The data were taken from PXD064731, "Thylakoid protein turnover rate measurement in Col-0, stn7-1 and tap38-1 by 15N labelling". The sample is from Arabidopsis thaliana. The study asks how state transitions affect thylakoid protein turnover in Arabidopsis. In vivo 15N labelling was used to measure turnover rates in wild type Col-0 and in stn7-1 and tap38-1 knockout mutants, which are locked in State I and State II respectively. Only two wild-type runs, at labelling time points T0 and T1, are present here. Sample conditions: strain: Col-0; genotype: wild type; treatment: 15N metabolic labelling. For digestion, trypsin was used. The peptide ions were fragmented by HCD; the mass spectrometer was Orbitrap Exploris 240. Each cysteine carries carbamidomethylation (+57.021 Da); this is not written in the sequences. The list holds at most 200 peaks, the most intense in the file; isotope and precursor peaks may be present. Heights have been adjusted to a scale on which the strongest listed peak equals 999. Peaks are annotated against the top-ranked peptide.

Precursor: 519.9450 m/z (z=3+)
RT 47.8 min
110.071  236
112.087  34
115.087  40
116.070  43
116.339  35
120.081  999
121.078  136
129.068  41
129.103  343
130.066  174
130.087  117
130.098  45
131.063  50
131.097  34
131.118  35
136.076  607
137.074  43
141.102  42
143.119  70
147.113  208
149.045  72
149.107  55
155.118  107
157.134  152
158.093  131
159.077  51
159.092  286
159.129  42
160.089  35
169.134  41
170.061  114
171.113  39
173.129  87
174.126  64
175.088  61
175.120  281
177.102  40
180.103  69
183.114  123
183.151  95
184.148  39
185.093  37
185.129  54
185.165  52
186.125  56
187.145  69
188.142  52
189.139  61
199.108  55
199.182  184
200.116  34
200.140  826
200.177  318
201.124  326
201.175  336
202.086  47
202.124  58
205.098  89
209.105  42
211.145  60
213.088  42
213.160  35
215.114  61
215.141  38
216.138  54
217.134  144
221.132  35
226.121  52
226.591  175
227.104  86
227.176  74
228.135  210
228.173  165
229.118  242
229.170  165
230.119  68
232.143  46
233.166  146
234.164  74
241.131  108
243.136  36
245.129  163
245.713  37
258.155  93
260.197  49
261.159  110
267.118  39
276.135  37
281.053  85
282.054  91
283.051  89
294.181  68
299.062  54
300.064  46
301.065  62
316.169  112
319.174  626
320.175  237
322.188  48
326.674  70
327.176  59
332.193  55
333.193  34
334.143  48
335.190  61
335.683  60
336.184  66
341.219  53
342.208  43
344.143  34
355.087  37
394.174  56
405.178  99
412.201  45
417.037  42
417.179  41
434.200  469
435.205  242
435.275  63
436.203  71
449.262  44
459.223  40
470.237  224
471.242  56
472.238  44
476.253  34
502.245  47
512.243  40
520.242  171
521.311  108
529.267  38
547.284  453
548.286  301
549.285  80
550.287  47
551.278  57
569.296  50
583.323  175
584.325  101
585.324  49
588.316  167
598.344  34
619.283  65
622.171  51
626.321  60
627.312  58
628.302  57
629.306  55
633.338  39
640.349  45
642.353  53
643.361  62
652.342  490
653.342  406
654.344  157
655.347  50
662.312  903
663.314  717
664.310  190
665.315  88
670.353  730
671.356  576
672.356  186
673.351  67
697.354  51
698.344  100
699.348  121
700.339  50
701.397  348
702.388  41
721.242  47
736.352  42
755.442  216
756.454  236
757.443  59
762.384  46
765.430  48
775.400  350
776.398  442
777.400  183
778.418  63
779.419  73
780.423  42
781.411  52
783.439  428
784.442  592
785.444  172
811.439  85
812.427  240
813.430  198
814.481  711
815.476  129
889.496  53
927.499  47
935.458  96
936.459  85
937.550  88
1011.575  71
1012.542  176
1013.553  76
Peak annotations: 175.12 = y_1 +R, 232.14 = y_2 +G, 319.17 = y_3 +S, 160.09 = y_3²⁺, 434.20 = y_4 +D, 547.28 = y_5 +L, 662.31 = y_6 +D, 775.40 = y_7 +L, 258.16 = b_2 +TR, 470.24 = b_4 +PD, 583.32 = b_5 +L, 670.35 = b_6 +S, 335.68 = b_6²⁺, 783.44 = b_7 +I, 158.09 = y_1-NH3, 215.11 = y_2-NH3, 417.18 = y_4-NH3, 241.13 = b_2-NH3, 652.34 = b_6-H2O, 326.67 = b_6-H2O²⁺, 765.43 = b_7-H2O, 755.44 = a_7, 779.42 = precursor²⁺, 112.09 = imm(R-NH3), 320.18 = y_3 13C, 327.18 = b_6-H2O²⁺ 13C, 435.21 = y_4 13C, 471.24 = b_4 13C, 548.29 = y_5 13C, 549.29 = y_5 13C2, 550.29 = y_5 13C3, 584.33 = b_5 13C, 585.32 = b_5 13C2, 653.34 = b_6-H2O 13C, 654.34 = b_6-H2O 13C2, 655.35 = b_6-H2O 13C3, 663.31 = y_6 13C, 671.36 = b_6 13C, 672.36 = b_6 13C2
Possible peptides:
1. TRPDLSILDLDSGR, probability 99%
PTMs: none
Monoisotopic mass: 1556.8158 Da
Explained intensity: 35%
Backbone bonds with an ion: 11 of 13
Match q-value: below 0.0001
Precursor neutral mass: 1556.813 Da
Stretches of unproven order: T1-R2, P3-D4